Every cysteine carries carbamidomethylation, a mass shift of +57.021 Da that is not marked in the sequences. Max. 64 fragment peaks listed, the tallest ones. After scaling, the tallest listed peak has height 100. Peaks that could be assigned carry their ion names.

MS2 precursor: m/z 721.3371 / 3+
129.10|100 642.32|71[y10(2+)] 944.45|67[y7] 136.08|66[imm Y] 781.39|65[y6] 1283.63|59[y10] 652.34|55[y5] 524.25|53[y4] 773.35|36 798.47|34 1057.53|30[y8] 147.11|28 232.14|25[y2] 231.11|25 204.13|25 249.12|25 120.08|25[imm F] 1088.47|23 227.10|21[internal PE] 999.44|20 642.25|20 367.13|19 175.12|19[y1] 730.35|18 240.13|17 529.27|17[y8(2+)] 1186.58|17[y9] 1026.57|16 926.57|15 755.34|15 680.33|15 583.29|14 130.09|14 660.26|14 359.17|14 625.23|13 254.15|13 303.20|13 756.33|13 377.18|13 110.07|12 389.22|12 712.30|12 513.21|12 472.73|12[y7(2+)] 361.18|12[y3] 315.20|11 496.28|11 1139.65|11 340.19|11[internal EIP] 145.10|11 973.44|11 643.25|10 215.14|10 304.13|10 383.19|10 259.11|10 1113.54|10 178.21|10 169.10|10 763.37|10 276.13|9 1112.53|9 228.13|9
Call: (ac)-EFM(ox)NGEIPELYEKYEGR
Assignment confidence: very likely
Elemental formula: C96H140N22O33S; Share of listed intensity explained: 44%; Bonds covered: 10 of 16; Measured neutral mass: 2160.989 Da; Residues whose order the peaks leave open: E1-I7

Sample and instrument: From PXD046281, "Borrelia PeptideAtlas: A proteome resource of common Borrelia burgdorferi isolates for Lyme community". The sample comes from Borreliella burgdorferi. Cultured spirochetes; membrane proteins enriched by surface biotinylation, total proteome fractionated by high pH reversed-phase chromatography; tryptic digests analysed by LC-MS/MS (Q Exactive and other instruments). The sample: run type: fraction series; strain: B31-5A4; extract: total proteome, high pH reversed-phase fractionation; fraction: fraction 12.